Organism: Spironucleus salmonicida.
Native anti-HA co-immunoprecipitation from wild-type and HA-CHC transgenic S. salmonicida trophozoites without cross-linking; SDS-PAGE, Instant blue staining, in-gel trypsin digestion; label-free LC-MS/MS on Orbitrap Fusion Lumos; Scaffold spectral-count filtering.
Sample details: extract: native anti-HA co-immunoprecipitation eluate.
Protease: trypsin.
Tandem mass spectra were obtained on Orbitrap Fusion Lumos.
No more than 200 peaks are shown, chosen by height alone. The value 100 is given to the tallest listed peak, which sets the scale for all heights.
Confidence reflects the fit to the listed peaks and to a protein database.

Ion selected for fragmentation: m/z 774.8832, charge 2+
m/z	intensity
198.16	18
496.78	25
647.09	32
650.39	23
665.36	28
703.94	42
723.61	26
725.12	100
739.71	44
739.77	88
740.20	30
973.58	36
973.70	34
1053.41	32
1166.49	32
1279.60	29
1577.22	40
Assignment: GVLLLDDDMQQSSK
Reliability: uncertain
Explained peaks:
1166.49  y10
1053.41  y9
1279.60  y11